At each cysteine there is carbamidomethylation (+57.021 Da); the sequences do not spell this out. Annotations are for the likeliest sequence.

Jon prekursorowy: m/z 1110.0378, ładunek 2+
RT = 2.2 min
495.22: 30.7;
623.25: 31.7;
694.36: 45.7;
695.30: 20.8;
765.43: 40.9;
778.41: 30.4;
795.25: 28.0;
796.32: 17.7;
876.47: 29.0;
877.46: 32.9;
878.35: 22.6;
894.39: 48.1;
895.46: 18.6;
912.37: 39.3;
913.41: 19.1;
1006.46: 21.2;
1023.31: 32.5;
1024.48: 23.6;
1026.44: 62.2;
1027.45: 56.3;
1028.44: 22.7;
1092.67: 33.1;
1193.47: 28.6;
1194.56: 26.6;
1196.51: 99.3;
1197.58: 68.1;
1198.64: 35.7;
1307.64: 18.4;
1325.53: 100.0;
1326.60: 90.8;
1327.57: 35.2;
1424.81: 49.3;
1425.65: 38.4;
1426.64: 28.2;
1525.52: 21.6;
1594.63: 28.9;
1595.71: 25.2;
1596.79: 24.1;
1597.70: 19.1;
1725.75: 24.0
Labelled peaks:
y4	495.22
y5	623.25
y6	694.36
y7	765.43
y8	912.37
y9	1026.44
y11	1196.51
y12	1325.53
y13	1424.81
y15	1594.63
b7	795.25
b8	894.39
b9	1023.31
b11	1193.47
b12	1307.64
b14	1525.52
b8-H2O	876.47
b9-NH3	1006.46
y6 M+1	695.30
b7 M+1	796.32
b8 M+1	895.46
y8 M+1	913.41
b9 M+1	1024.48
b11 M+1	1194.56
y11 M+1	1197.58
y12 M+1	1326.60
y13 M+1	1425.65
y15 M+1	1595.71
Hits:
  NTDFFGLVEGLNFAAQYQGK (prob. 0.99)
PTMs: none; Molecular formula: C102H147N25O31; Precursor mass error: -3.8 ppm; Explained intensity: 75%; Backbone bonds with an ion: 10 of 19; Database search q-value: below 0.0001; Precursor neutral mass: 2218.061 Da

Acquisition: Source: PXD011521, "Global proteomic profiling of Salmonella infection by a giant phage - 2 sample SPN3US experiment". The proteins had been digested by trypsin. Analysis was carried out on LTQ Orbitrap Velos. Low-resolution MS/MS; allow 0.5 m/z on fragment masses.